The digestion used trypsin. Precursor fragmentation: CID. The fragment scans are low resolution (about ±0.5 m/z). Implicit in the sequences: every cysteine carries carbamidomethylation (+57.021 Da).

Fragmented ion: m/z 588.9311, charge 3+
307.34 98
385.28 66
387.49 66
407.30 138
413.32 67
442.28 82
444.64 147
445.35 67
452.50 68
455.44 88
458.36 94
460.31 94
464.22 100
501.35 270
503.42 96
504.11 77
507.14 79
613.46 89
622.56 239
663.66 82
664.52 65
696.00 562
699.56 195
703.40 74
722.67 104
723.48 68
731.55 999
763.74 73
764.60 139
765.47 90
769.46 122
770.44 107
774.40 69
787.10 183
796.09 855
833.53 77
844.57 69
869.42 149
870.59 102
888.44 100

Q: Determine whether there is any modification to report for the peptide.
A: Yes, report oxidation on M5 and oxidation on M11.

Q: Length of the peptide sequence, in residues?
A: 16 residues long.

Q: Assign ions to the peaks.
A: 442.28 y4, 703.40 y6, 774.40 y7, 888.44 y8, 444.64 y8²⁺, 501.35 y9²⁺, 622.56 y11²⁺, 696.00 y12²⁺, 731.55 y13²⁺, 796.09 y14²⁺, 613.46 y11-H2O²⁺, 787.10 y14-H2O²⁺, 504.11 b5-H2O

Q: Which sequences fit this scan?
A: SSEAM(+15.99)ELLNAM(+15.99)NTGHK (prob. 0.90)

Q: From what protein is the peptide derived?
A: Pilus assembly protein (B9G79_14540, A0A1Z3NB73, Bdellovibrio bacteriovorus), residues 228 to 243.

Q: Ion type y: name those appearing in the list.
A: y4, y6, y7, y8, y9, y11, y12, y13 and y14.

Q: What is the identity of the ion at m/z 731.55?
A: The ion at m/z 731.55 is y13²⁺, corresponding to the last 13 residues (AMELLNAMNTGHK), charge 2+.